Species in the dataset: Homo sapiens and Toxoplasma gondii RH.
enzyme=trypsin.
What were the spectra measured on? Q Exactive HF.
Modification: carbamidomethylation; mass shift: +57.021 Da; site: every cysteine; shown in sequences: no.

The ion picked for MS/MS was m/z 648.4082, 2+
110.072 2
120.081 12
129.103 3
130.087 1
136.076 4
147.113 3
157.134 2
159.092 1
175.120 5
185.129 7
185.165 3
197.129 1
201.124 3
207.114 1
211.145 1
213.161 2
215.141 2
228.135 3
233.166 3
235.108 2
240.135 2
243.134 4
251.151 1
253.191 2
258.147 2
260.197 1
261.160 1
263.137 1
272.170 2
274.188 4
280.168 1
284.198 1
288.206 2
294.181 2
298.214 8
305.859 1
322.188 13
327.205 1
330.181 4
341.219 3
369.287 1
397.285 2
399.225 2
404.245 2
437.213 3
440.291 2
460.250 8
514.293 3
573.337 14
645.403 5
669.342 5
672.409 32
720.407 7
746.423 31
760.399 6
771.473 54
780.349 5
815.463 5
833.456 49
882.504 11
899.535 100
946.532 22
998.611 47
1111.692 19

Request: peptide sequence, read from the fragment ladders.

Taking the precursor at m/z 648.4082 with its charge of 2+, we get a neutral mass of 1294.802 Da.

y series, read from the C-terminus, beginning at water plus a proton (19.018):
y1 175.120: +156.102 = R
y2 274.188: +99.068 = V
y? 460.250: +186.062 = possibly W, or A + D, or E + G (order not shown)
y? 573.337: +113.087 = L/I
y? 672.409: +99.072 = V
y? 771.473: +99.064 = V
y? 899.535: +128.062 = Q
y? 998.611: +99.076 = V
y? 1111.692: +113.081 = L/I
Final y -> MH+: 184.12 = possibly A + L/I (order not shown)

The b series is read from the N-terminus and starts from a proton (1.007):
b2 185.129: +184.122 = possibly A + L/I (order not shown)
b3 298.214: +113.085 = L/I
b4 397.285: +99.071 = V

Putting the steps together: (184.122 Da)LVQVVL(186.062 Da)VR. This is not a full sequence. Read L as L or I.

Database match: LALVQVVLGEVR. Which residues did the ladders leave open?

184.122 Da is LA, whose residues add up to 184.121.
186.062 Da is GE, whose residues add up to 186.064.
The peptide's calculated mass is 1294.797 Da.

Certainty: confident
Peak annotations: 175.120 y1 | 274.188 y2 | 460.250 y4 | 573.337 y5 | 672.409 y6 | 771.473 y7 | 899.535 y8 | 998.611 y9 | 1111.692 y10 | 185.129 b2 | 298.214 b3 | 397.285 b4 | 882.504 y8-17 | 157.134 a2 | 369.287 a4 | 185.165 LV-28 internal | 213.161 LV internal | 228.135 VQ internal | 284.198 ALV internal | 327.205 VQV internal | 341.219 LVQ internal | 399.225 VLGE internal | 440.291 LVQV internal